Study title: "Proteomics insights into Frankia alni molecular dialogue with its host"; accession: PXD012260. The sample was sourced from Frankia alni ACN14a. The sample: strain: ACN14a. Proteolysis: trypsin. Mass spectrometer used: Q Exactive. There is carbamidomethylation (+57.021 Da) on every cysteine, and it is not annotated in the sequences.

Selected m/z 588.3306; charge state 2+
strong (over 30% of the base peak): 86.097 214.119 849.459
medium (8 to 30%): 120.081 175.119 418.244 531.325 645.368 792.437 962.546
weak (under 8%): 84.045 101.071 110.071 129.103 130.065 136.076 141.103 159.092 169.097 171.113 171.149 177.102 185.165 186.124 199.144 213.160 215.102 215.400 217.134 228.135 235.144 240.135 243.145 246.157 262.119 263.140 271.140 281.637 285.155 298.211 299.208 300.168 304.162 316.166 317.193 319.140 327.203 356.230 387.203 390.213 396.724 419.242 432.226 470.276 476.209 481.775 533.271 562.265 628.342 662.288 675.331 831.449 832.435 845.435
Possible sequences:
- GGVIGFNLTAAR: firm, 99%
Elemental formula: C52H86N16O15
Theoretical neutral mass: 1174.6459 Da
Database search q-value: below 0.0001
Assignments: 849.459 -> y8; 214.119 -> b3; 86.097 -> imm(L/I); 792.437 -> y7; 645.368 -> y6; 962.546 -> y9; 418.244 -> y4; 175.119 -> y1; 120.081 -> imm(F); 531.325 -> y5; 299.208 -> a4; 185.165 -> internal VI-28; 186.124 -> a3; 317.193 -> y3; 832.435 -> y8-17; 171.113 -> internal IG; 246.157 -> y2; 319.140 -> internal GFN; 628.342 -> y6-17; 213.160 -> internal VI; 327.203 -> b4; 262.119 -> internal FN; 432.226 -> internal IGFN; 831.449 -> y8-18; 481.775 -> y9(2+); 228.135 -> internal NL; 300.168 -> y3-17; 396.724 -> y7(2+)